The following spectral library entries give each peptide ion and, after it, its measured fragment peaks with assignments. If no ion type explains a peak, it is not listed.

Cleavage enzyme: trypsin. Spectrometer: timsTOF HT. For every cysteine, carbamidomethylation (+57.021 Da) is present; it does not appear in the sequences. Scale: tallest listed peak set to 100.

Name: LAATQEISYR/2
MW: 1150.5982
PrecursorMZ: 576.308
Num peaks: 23
256.168 12 b3
338.184 5 y2
339.204 3 b4-H2O
357.216 6 b4
425.214 33 y3
430.191 9 int. ATQE
511.254 3 y9-NH3^2+
519.766 8 y9^2+
538.298 47 y4
567.305 23 precursor-H2O^2+
614.314 6 b6
649.326 4 y5-H2O
667.342 75 y5
727.395 6 b7
777.384 14 y6-H2O
778.370 8 y6-NH3
795.399 68 y6
896.448 91 y7
949.474 35 y8-H2O
967.488 100 y8
1020.513 15 y9-H2O
1038.520 29 y9
1151.604 21 precursor
Posterior probability: 0.99

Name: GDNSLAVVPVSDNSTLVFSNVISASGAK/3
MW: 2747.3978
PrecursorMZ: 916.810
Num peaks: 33
356.120 3 b4-H2O
362.203 3 y4
433.238 4 y5
469.203 3 b5-H2O
487.213 8 b5
520.269 8 y6
540.247 6 b6-H2O
541.226 5 b6-NH3
558.252 11 b6
629.327 4 a7
633.359 19 y7
639.310 5 b7-H2O
640.296 8 b7-NH3
657.321 22 b7
728.398 3 a8
732.422 7 y8
738.373 3 b8-H2O
739.363 22 b8-NH3
756.387 44 b8
846.466 12 y9
933.499 18 y10
988.499 3 y20-NH3^2+
1080.574 4 y11
1081.575 5 y11 isotope
1131.605 3 y23^2+
1179.643 10 y12
1292.724 5 y13
1551.769 5 b16-H2O
1668.851 9 b17
1993.026 100 y20
2092.092 38 y21
2116.058 7 b21
2191.155 7 y22
Posterior probability: 0.99